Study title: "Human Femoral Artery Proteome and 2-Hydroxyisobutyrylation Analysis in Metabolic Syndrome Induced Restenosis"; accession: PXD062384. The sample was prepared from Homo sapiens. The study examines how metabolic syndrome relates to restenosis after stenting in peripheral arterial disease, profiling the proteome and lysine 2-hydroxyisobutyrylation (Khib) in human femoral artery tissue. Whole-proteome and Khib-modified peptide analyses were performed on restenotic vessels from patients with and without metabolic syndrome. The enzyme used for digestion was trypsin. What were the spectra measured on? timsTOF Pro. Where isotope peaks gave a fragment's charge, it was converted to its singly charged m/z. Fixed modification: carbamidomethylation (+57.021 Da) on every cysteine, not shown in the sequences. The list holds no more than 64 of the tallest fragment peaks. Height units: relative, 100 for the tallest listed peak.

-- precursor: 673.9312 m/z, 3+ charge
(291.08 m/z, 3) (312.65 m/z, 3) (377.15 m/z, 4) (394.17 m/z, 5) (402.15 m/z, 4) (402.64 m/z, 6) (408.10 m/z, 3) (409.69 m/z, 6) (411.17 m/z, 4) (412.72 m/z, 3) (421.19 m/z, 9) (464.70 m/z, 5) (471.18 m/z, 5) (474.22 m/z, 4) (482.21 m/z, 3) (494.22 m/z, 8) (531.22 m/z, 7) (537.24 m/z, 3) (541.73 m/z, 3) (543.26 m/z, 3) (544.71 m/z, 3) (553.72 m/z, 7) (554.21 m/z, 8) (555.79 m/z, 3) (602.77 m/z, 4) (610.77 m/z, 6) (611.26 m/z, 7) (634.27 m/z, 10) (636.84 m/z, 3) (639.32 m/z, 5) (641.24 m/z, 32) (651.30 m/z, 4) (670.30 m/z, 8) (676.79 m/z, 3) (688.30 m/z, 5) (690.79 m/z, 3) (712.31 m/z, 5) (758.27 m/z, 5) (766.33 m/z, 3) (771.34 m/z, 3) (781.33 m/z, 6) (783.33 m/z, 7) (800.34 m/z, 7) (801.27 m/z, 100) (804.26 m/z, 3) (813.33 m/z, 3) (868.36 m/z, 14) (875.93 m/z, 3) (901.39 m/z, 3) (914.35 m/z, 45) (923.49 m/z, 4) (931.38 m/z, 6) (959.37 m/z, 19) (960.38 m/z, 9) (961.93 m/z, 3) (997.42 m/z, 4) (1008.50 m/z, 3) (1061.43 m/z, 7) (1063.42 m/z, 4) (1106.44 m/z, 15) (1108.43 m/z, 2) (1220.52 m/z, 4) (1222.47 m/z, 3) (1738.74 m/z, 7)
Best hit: SWHASTECFLCSCCSK [near certain]
Chemical formula: C82H122N24O28S4 | Calculated mass: 2018.7743 Da | Organism: Homo sapiens | Neutral mass: 2018.772 Da | Termini: one end was not made by the enzyme | Residues whose order the peaks leave open: S1-H3, S5-T6, E7-C8, C13-K16
Interpreted peaks:
377.15  y3-NH3
408.10  int(CSC)
411.17  b3
471.18  b8-H2O^2
482.21  b4
531.22  y8^2
544.71  b9-H2O^2
553.72  b9^2
554.21  y4
641.24  y5
670.30  b6
781.33  b7-H2O
801.27  y6
914.35  y7
931.38  a8
959.37  b8
1061.43  y8
1106.44  b9